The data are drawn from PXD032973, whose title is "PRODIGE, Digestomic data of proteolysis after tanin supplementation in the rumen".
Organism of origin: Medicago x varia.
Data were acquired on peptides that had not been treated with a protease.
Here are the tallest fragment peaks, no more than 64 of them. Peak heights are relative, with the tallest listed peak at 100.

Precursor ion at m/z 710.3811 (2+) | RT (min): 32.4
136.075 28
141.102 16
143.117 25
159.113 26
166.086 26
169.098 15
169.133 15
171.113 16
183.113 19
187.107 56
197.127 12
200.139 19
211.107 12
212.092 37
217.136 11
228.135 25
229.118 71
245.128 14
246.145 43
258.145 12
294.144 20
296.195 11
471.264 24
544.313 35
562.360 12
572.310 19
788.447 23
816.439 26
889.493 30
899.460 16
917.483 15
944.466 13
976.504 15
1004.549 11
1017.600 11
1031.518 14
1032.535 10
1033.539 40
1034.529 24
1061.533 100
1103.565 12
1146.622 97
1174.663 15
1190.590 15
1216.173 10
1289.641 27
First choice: VSAGRTPFTSGLNL (confidence 99%)
PTMs: none | Calculated monoisotopic mass: 1418.7518 Da | Error: -2.9 ppm | Bond coverage: 8 of 13 | Observed mass: 1418.748 Da
Labelled peaks: y2 246.145 | b2 187.107 | b3 258.145 | b5 471.264 | b6 572.310 | b8 816.439 | b9 917.483 | b11 1061.533 | y2-18 228.135 | y2-17 229.118 | b2-18 169.098 | b9-18 899.460 | a2 159.113 | a9 889.493 | a11 1033.539